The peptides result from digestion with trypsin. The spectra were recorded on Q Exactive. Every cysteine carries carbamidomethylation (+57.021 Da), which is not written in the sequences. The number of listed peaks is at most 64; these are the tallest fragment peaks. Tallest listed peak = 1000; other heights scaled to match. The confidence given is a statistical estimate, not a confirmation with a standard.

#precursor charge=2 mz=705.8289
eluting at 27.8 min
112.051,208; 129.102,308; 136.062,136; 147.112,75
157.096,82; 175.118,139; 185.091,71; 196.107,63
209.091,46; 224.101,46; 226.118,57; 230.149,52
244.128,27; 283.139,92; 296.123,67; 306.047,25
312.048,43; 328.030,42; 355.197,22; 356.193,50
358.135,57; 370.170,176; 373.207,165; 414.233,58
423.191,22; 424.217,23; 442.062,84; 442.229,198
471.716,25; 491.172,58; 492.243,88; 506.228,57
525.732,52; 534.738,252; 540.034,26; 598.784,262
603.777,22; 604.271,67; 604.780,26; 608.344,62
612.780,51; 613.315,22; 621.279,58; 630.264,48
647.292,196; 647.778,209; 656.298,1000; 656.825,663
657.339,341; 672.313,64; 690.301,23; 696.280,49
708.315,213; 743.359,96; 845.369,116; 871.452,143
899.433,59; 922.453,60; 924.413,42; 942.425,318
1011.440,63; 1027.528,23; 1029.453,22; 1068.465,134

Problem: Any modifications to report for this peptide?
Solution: Yes, report phosphorylation on S9.

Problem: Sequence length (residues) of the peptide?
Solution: Its length is 12 residues.

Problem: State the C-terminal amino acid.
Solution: Lysine (K)

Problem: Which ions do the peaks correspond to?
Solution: [(147.112, "y1+"), (373.207, "y3+"), (370.170, "y6++"), (185.091, "b2+"), (414.233, "b4+"), (672.313, "b6+"), (743.359, "b7+"), (871.452, "b8+"), (129.102, "y1-H2O+"), (355.197, "y3-H2O+"), (442.229, "y4-H3PO4+"), (899.433, "y8-H3PO4+"), (1027.528, "y9-H3PO4+"), (604.780, "y10-H2O++"), (613.315, "y11-H3PO4++"), (157.096, "a2+")]

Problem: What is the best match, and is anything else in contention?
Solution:
1. SPTKEEAKS[Phospho]PEK, 99%

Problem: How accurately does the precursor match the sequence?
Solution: theoretical_mz=705.8292; error=-0.5 ppm.

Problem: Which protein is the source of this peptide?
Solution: Neurofilament heavy polypeptide (NEFH, A0A5F7ZGF5, Macaca mulatta), residues 626 to 637.